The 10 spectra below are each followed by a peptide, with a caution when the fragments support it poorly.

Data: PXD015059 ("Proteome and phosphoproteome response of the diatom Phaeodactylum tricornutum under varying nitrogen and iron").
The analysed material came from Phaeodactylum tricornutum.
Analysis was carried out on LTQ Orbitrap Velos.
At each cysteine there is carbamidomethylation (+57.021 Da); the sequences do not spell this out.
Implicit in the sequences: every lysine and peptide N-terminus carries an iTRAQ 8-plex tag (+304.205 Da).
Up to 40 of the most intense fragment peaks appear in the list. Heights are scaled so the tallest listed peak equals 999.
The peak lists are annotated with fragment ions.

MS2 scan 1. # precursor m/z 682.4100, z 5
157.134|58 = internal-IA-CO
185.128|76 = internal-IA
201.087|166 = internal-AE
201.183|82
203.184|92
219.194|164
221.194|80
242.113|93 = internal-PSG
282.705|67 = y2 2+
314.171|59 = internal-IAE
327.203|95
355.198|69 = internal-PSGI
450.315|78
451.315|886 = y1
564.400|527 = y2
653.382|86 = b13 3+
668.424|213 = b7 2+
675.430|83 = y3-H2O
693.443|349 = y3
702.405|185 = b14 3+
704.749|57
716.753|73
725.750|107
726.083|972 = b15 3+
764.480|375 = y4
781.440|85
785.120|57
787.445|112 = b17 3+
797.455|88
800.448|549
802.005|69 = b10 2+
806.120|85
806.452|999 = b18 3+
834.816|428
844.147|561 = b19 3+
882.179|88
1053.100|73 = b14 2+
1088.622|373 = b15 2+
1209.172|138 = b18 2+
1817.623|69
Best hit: VETGVIKPGIHAM(ox)FAPSGIIAEIK at M+1
Probability: 90%
Runners-up: VETGVIKP(ox)GIHAMFAPSGIIAEIK at M+1 (prob. 5%)
Elemental formula: C135[13C]21H260N37[15N]3O41S
Monoisotopic mass: 3405.9826 Da
Precursor neutral mass: 3407.014 Da (M+1 peak)

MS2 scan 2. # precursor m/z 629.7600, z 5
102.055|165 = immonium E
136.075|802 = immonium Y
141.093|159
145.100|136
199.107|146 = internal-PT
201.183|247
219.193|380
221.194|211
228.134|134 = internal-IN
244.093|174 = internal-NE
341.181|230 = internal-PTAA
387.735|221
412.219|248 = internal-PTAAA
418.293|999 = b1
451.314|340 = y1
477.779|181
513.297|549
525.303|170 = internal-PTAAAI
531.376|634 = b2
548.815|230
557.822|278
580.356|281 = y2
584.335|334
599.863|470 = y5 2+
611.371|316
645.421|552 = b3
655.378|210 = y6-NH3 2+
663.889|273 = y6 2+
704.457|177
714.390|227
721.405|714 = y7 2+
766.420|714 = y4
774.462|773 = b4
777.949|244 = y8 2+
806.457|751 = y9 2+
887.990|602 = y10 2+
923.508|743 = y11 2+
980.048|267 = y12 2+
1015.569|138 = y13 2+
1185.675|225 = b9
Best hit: IINEPTAAAIAYGLDQKGEEK at M+1
Probability: 99%
Elemental formula: C119[13C]21H231N34[15N]3O43
Monoisotopic mass: 3142.7642 Da
Precursor neutral mass: 3143.764 Da (M+1 peak)

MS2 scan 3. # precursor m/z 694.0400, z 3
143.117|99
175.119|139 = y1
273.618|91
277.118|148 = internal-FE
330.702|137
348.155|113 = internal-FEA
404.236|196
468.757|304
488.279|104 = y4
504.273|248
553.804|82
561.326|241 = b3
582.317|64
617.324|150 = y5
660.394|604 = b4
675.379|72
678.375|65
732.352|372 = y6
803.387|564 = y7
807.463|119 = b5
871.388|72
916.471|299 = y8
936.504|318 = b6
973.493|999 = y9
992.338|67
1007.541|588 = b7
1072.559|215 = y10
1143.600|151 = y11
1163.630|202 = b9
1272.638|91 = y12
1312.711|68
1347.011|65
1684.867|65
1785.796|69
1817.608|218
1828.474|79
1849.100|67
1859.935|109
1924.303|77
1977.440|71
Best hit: GAQVFEAVGLADEVVDR at M+1
Probability: 99%
Elemental formula: C84[13C]7H147N24[15N]O30
Monoisotopic mass: 2078.0951 Da
Precursor neutral mass: 2079.098 Da (M+1 peak)

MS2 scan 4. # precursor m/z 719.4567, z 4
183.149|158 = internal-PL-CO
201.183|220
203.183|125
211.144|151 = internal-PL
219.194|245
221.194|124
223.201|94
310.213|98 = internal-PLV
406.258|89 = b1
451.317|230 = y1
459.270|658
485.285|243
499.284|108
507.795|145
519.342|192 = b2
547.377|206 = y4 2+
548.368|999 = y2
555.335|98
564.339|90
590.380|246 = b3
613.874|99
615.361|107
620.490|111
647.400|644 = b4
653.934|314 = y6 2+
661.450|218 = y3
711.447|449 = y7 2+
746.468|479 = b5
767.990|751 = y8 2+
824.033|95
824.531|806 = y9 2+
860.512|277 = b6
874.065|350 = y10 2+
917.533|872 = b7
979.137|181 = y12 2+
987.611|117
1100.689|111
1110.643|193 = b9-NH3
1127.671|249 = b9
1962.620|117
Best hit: TIAGVNGPLVILDNVKLPK at M+1
Probability: 99%
Elemental formula: C111[13C]21H229N32[15N]3O34
Monoisotopic mass: 2872.7882 Da
Precursor neutral mass: 2873.798 Da (M+1 peak)

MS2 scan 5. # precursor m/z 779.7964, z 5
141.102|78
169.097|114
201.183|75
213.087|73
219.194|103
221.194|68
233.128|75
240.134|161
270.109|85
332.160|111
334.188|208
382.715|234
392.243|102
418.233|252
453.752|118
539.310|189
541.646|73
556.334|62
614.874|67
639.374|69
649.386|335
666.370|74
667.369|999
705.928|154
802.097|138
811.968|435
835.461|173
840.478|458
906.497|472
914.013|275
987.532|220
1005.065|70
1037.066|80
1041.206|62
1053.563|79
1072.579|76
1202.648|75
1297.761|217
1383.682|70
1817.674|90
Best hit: unknown
Precursor neutral mass: 3893.946 Da

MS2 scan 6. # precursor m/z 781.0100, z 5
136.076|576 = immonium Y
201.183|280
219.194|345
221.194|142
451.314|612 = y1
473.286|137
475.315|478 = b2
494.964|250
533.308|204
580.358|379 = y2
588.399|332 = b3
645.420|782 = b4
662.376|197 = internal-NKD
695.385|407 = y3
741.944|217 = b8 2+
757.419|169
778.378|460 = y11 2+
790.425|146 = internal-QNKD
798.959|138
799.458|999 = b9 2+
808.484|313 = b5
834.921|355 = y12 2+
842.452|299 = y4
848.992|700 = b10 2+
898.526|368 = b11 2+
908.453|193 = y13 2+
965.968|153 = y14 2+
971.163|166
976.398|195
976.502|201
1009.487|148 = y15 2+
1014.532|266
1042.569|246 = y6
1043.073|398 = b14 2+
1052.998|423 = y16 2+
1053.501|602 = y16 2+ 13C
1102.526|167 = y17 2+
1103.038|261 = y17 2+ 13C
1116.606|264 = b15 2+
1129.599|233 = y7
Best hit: GILGYQNKDVVSSDFISDSHSSIFDEK at M+1
Probability: 99%
Elemental formula: C152[13C]21H271N42[15N]3O56
Monoisotopic mass: 3899.0357 Da
Precursor neutral mass: 3900.014 Da (M+1 peak)

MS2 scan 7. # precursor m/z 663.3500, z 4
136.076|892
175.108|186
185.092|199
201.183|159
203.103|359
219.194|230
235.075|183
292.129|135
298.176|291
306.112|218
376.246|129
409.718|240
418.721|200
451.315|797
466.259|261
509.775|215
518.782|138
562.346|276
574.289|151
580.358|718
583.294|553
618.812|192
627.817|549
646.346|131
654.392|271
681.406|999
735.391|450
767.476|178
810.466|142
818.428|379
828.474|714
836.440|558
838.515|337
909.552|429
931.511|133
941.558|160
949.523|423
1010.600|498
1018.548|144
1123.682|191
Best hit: not identified
Precursor neutral mass: 2649.371 Da

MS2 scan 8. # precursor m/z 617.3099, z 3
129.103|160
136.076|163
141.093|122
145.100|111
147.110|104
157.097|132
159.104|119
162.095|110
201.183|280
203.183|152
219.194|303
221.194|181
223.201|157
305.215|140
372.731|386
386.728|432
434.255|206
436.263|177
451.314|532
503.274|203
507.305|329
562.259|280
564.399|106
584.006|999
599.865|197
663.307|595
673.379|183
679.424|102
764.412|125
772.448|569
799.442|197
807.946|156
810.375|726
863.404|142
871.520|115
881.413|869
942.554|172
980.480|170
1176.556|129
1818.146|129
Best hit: no confident match
Precursor neutral mass: 1848.908 Da

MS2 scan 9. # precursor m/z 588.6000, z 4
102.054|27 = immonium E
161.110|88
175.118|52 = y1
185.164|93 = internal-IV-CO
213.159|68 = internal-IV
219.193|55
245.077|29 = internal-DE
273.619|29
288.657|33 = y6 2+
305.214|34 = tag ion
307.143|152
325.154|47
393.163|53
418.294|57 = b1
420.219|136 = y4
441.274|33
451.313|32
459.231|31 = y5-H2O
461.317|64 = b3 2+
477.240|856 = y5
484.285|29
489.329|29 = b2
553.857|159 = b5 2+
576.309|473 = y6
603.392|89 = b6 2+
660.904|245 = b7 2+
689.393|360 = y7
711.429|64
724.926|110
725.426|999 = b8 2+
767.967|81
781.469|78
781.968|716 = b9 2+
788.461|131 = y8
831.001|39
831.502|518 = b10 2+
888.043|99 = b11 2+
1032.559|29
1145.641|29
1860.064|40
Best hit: IAKGQVDEIVLVGGSTR at M+1
Probability: 99%
Elemental formula: C89[13C]14H180N28[15N]2O31
Monoisotopic mass: 2349.3841 Da
Precursor neutral mass: 2350.371 Da (M+1 peak)

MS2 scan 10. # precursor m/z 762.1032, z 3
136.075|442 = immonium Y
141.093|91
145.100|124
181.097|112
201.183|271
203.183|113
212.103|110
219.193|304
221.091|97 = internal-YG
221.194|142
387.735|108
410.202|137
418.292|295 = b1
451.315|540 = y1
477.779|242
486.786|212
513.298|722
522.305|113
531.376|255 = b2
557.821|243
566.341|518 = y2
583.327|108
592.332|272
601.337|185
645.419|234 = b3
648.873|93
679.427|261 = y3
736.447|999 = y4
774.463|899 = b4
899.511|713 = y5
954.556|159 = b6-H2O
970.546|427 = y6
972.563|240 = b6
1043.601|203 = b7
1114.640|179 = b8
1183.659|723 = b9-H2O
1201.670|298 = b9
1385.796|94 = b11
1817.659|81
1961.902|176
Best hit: IINEPTAASLAYGLDK
Probability: 99%
Elemental formula: C89[13C]14H170N24[15N]2O31
Monoisotopic mass: 2283.2936 Da
Error: -2.5 ppm
Precursor neutral mass: 2283.288 Da